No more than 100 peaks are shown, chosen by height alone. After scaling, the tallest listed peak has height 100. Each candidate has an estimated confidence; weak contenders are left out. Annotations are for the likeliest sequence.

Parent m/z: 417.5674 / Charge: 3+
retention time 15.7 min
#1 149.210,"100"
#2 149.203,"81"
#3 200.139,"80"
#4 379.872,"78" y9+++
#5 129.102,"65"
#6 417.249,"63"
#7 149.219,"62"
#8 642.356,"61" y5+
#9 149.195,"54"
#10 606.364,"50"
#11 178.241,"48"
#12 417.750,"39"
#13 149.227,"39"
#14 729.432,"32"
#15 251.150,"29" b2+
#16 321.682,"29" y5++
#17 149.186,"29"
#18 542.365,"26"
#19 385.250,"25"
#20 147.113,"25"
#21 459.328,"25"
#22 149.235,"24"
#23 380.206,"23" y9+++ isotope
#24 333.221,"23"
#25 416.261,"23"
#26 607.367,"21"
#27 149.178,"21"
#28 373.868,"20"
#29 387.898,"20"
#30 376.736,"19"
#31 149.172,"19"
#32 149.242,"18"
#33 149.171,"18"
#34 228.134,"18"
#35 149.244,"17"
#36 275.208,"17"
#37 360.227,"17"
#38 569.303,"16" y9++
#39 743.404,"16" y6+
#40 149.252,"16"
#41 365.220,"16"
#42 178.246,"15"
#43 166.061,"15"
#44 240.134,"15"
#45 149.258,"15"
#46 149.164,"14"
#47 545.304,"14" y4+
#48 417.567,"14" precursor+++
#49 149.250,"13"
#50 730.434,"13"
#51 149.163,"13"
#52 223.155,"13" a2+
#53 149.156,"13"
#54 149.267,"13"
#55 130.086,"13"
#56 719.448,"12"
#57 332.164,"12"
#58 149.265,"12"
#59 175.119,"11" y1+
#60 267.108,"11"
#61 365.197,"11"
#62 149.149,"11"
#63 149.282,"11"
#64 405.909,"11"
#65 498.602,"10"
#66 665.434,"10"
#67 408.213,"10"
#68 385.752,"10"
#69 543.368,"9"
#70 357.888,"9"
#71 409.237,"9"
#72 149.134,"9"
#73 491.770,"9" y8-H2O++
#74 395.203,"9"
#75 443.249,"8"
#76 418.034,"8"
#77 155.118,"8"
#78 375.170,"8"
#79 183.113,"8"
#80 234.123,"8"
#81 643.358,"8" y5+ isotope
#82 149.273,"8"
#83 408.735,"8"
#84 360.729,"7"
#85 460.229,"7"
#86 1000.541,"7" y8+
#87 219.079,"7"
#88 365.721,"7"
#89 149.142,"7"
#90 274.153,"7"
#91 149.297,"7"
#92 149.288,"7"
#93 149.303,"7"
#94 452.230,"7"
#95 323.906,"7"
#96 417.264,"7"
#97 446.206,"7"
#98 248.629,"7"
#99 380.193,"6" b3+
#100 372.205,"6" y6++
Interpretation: LHEKTPEQLR
Confidence: 90%
Calculated mass: 1249.6779 Da; Precursor error: +2.0 ppm; Bonds covered: 7 of 9; Order not shown by the fragments: E7-L9
Likely also present: NLM[Oxidation]ALKK (2+), giving y1+ 147.113, b2+ 228.134, y2+ 275.208, b3+ 375.170, b4+ 446.206, y4+ 459.328, y5+ 606.364, y6+ 719.448

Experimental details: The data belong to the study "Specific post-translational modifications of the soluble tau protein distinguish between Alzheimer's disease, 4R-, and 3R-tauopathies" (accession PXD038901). The analysed material came from Homo sapiens. Conditions of this sample: material: post mortem brain cortex. The digesting enzyme was trypsin. How were the spectra acquired? On Orbitrap Fusion Lumos, using HCD.